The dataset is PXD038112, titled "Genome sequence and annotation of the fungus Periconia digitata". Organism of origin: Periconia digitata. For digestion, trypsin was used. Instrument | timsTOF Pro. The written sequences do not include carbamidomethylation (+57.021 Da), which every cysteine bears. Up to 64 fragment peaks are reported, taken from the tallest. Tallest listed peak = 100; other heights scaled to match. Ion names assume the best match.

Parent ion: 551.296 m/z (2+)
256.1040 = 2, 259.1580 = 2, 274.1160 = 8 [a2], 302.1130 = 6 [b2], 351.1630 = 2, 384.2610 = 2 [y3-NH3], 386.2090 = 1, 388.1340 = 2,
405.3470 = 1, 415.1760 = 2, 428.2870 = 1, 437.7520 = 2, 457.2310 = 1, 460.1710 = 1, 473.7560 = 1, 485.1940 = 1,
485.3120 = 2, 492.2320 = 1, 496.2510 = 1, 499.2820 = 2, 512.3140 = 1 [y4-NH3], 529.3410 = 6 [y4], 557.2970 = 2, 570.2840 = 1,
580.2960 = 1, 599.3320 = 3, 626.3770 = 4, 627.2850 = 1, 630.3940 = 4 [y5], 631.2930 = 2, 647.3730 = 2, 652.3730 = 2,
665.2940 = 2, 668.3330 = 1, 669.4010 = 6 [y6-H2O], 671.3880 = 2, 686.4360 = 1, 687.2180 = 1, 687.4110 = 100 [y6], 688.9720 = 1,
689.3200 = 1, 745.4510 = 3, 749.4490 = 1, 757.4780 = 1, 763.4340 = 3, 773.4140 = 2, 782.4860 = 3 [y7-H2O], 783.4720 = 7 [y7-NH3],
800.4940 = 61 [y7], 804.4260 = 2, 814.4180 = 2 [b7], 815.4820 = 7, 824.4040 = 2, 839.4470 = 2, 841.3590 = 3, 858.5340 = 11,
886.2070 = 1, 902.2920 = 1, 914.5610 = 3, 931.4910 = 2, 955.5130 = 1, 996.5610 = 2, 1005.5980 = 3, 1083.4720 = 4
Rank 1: DWIGTQILR (99%)
Modifications: none | Theoretical neutral mass: 1100.5978 Da | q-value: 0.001 | Organism: Periconia digitata